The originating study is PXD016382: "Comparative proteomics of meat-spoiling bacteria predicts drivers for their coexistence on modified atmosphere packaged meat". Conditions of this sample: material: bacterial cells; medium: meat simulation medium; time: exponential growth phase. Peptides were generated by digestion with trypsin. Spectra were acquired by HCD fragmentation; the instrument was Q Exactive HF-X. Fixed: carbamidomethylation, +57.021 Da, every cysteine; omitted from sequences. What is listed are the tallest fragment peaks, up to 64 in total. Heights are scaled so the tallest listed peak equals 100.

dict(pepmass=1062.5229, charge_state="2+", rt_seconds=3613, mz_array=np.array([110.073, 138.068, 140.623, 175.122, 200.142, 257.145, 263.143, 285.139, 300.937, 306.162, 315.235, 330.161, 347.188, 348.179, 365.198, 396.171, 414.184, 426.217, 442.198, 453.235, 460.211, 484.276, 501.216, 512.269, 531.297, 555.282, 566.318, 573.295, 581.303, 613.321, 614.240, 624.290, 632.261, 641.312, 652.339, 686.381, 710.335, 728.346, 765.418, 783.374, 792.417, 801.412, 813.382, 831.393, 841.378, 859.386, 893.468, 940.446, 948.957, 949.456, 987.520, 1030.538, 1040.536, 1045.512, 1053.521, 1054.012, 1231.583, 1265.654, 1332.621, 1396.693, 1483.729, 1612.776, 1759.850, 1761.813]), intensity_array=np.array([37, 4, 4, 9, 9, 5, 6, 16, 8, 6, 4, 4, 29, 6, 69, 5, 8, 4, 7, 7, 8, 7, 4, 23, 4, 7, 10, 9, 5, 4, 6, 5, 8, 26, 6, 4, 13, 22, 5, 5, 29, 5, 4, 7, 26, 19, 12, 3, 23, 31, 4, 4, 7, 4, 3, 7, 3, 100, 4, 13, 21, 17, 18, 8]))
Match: NLHFESMPQFTPELFMR [high, 99%]
PTMs: none; Mass error: +16.2 ppm; Explained intensity: 82%; Bonds covered: 13 of 16; Protein's organism: Brochothrix thermosphacta; Measured neutral mass: 2123.031 Da
Assignments: 175.122 = y1, 306.162 = y2, 453.235 = y3, 566.318 = y4, 792.417 = y6, 893.468 = y7, 1040.536 = y8, 1265.654 = y10, 1396.693 = y11, 1483.729 = y12, 1612.776 = y13, 1759.850 = y14, 948.957 = y15++, 365.198 = b3, 512.269 = b4, 641.312 = b5, 728.346 = b6, 859.386 = b7, 1231.583 = b10, 1332.621 = b11, 940.446 = y15-NH3++, 347.188 = b3-H2O, 624.290 = b5-NH3, 710.335 = b6-H2O, 841.378 = b7-H2O, 200.142 = a2, 484.276 = a4, 613.321 = a5, 831.393 = a7, 1053.521 = parent-H2O++, 1054.012 = parent-NH3++, 257.145 = internal HF-CO, 285.139 = internal HF, 396.171 = internal HFE-H2O, 414.184 = internal HFE, 501.216 = internal HFES, 110.073 = imm(H), 949.456 = y15++ iso1